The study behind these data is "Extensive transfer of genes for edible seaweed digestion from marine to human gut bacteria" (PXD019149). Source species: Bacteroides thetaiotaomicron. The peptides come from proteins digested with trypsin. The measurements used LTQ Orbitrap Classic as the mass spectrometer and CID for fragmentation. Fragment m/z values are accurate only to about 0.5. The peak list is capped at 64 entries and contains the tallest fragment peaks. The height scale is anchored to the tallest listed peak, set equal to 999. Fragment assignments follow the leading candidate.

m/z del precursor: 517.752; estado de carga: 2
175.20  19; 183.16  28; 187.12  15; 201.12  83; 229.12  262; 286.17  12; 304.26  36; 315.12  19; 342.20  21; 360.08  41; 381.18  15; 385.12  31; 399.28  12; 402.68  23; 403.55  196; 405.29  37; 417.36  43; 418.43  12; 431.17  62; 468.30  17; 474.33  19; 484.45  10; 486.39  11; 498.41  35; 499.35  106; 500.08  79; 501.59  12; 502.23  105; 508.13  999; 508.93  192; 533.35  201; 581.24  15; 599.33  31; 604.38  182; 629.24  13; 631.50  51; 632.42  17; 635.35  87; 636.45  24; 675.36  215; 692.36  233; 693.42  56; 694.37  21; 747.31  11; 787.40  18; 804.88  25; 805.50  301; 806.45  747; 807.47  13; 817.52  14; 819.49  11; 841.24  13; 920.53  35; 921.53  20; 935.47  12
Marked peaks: {"201.12": "a2", "229.12": "b2", "342.20": "b3-H2O", "360.08": "b3", "403.55": "y8^2", "431.17": "b4", "502.23": "b5", "533.35": "y5", "599.33": "b6", "604.38": "y6", "675.36": "y7", "806.45": "y8", "807.47": "y8 M+1"}
Top candidate: VEMAAPGMTK (almost certain, 99%)
Formula: C43H75N11O14S2 | Bonds covered: 5 of 9 | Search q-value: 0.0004 | Source protein: Hsp20/alpha crystallin family protein (DW011_06320, A0A0P0FDI3) | Protein positions: 45-54 | Organism: Bacteroides thetaiotaomicron | Precursor neutral mass: 1033.489 Da | Order not shown by the fragments: V1-E2, G7-K10